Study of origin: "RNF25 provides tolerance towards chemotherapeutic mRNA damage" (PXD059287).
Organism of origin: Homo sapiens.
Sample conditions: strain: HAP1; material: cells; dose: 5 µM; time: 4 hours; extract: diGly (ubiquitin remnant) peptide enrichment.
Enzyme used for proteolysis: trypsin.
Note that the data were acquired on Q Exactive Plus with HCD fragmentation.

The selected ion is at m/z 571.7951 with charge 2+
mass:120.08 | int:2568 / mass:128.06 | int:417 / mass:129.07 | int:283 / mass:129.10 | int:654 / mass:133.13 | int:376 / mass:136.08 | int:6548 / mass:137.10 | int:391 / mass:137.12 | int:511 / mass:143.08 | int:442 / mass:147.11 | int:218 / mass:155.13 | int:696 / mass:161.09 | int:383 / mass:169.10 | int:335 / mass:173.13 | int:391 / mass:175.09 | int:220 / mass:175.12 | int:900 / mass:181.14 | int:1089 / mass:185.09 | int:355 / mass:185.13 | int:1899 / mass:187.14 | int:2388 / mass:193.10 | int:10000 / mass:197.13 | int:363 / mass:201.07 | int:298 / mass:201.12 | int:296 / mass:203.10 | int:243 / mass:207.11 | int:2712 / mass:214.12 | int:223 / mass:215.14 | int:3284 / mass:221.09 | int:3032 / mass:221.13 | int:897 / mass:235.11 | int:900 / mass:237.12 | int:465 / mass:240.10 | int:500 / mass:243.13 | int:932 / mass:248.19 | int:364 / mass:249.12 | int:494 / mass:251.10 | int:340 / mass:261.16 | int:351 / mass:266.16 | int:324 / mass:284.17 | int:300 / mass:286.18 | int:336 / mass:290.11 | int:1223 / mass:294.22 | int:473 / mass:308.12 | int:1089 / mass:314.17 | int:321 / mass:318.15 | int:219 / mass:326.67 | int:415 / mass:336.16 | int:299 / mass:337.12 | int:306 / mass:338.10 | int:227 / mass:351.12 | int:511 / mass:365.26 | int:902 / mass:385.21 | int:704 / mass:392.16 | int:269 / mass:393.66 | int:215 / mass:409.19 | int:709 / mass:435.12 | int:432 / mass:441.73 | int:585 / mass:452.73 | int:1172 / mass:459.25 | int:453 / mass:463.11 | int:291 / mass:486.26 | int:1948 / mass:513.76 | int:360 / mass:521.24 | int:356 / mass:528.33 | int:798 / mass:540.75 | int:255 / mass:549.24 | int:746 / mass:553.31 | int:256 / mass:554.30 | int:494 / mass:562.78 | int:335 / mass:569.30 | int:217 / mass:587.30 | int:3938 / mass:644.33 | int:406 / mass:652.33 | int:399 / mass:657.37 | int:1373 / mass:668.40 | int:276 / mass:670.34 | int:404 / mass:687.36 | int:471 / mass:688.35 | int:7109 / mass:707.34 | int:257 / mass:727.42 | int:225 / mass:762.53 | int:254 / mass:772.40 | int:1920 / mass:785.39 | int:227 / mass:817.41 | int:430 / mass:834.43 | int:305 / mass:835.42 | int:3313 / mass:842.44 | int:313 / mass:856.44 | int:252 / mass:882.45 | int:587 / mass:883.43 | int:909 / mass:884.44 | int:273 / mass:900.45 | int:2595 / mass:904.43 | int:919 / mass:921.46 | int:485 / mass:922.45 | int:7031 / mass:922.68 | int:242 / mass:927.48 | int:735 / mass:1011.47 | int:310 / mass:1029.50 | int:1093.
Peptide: LEQDEYALR[Label:13C(6)] (almost certain)
Formula: C43[13C]6H77N13O18
Calculated monoisotopic mass: 1141.5711 Da
Precursor error: +4.0 ppm
Intensity explained: 23%
Species: Homo sapiens
Measured neutral mass: 1141.576 Da
Order not fixed by the main ion series: none
Annotated peaks: 181.14 -> y_1, 294.22 -> y_2, 365.26 -> y_3, 528.33 -> y_4, 657.37 -> y_5, 772.40 -> y_6, 900.45 -> y_7, 1029.50 -> y_8, 243.13 -> b_2, 882.45 -> y_7-H2O, 883.43 -> y_7-NH3, 441.73 -> y_7-H2O(2+), 215.14 -> a_2, 136.08 -> Imm-Y